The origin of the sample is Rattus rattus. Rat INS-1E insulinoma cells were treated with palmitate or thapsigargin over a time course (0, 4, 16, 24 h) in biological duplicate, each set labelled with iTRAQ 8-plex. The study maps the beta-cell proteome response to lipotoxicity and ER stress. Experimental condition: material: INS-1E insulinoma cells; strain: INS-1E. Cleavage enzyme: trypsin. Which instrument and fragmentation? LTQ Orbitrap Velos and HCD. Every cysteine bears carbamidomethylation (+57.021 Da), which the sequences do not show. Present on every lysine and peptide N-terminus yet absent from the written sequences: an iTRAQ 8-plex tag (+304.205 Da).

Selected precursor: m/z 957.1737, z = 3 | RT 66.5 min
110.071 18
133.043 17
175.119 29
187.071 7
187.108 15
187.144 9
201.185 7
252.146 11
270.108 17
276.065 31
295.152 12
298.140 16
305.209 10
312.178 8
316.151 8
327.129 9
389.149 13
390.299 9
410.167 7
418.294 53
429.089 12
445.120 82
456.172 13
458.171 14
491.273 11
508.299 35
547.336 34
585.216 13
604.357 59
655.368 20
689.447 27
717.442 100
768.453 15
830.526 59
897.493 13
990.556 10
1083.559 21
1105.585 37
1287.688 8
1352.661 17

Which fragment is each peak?
175.119 -> y(1); 312.178 -> y(2); 508.299 -> y(4); 655.368 -> y(5); 768.453 -> y(6); 897.493 -> y(7); 1083.559 -> y(9); 1352.661 -> y(12); 418.294 -> b(1); 547.336 -> b(2); 604.357 -> b(3); 717.442 -> b(4); 830.526 -> b(5); 990.556 -> b(6); 1105.585 -> b(7); 295.152 -> y(2)-NH3; 491.273 -> y(4)-NH3; 1287.688 -> b(9)-H2O; 390.299 -> a(1); 689.447 -> a(4); 187.071 -> int(EG); 270.108 -> int(PGD); 276.065 -> int(CD); 298.140 -> int(DVT-H2O); 316.151 -> int(DVT); 327.129 -> int(PGDG); 389.149 -> int(LCD); 456.172 -> int(PGDGE); 585.216 -> int(PGDGEE); 110.071 -> imm(H); 133.043 -> imm(C(cam)); 305.209 -> intact tag

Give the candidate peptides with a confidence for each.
{"IEGLLCDVTLVPGDGEEIFPVHR": "almost certain"}

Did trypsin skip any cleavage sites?
Count: 0.

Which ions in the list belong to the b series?
b1, b2, b3, b4, b5, b6 and b7.

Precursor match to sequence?
Referenced to the computed m/z of 957.1739, the error is -0.2 ppm.

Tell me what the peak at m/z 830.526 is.
At m/z 830.526 the ion is b(5), which denotes the first 5 residues (IEGLL), charge 1+.